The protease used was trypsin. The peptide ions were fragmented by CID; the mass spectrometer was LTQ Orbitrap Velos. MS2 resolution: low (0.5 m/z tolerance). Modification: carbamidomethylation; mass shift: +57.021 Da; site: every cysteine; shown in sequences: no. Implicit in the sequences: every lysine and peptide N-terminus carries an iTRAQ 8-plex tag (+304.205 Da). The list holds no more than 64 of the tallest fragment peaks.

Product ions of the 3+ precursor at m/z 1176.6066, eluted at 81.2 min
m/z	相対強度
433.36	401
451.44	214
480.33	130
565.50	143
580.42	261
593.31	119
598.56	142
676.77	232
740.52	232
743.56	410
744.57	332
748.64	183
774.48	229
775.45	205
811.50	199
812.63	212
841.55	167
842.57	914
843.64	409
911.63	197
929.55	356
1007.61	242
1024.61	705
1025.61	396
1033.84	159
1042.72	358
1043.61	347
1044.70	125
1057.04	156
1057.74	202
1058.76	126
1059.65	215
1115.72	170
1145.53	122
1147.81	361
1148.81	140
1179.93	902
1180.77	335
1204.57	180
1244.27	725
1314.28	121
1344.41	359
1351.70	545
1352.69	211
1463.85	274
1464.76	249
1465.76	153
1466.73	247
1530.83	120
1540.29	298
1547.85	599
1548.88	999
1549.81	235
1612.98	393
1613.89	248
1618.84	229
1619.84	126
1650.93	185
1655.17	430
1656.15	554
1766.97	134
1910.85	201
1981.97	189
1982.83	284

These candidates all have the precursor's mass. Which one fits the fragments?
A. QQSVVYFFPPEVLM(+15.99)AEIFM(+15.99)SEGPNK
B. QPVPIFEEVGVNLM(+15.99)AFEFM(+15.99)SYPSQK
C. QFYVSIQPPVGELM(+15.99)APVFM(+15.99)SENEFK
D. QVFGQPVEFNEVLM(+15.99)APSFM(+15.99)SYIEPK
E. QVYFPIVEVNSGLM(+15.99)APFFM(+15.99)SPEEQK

The answer is QFYVSIQPPVGELM(+15.99)APVFM(+15.99)SENEFK, option C. Matched b and y ions stand at 4 for A, 8 for B, 18 for C, 3 for D and 4 for E.

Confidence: 99%
Fragment matches: 433.36 [b1] | 451.44 [y1] | 580.42 [b2] | 598.56 [y2] | 743.56 [b3] | 774.48 [y10^2] | 841.55 [y4] | 842.57 [b4] | 843.64 [b4 iso1] | 911.63 [b5-H2O] | 929.55 [b5] | 1042.72 [b6] | 1057.74 [y6] | 1058.76 [y6 iso1] | 1179.93 [y18^2] | 1204.57 [y7] | 1344.41 [b21^2] | 1351.70 [y8] | 1352.69 [y8 iso1] | 1463.85 [b10] | 1464.76 [b10 iso1] | 1547.85 [y10] | 1618.84 [y11] | 1619.84 [y11 iso1]